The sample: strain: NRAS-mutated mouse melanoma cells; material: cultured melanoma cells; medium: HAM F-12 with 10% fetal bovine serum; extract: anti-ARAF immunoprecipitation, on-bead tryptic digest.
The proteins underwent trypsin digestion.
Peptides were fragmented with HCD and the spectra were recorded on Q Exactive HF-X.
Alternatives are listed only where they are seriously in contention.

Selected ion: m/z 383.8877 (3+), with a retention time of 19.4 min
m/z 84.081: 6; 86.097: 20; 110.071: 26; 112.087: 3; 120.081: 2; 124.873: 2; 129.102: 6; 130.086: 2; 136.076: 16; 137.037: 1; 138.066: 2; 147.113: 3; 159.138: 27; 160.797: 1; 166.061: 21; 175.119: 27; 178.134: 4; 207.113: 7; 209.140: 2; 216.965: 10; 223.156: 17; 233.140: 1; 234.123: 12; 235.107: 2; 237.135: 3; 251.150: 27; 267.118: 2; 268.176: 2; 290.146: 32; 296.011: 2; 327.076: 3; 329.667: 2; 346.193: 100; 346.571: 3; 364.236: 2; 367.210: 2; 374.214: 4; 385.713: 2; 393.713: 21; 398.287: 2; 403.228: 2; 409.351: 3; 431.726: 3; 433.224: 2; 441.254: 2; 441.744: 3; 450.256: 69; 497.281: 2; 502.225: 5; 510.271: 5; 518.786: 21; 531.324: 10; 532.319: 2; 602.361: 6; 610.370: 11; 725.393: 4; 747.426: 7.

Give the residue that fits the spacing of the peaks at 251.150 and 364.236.
The spacing of 113.086 matches leucine or isoleucine (L/I), whose residue mass is 113.084.

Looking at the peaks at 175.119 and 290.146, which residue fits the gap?
Spacing 115.027 -> aspartate (D), residue mass 115.027.

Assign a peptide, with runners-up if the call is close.
IHIKRPDDR
Confidence: 99%

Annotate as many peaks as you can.
84.081 → imm. K-NH3
86.097 → imm. L/I
110.071 → imm. H
112.087 → imm. R-NH3
175.119 → y1
223.156 → a2
233.140 → b2-H2O
251.150 → b2
290.146 → y2
329.667 → y5 2+
346.193 → y8 3+
364.236 → b3
393.713 → y6 2+
398.287 → int(IKR)
441.254 → y7-H2O 2+
441.744 → y7-NH3 2+
450.256 → y7 2+
497.281 → int(KRPD)
502.225 → y4
510.271 → y8-NH3 2+
518.786 → y8 2+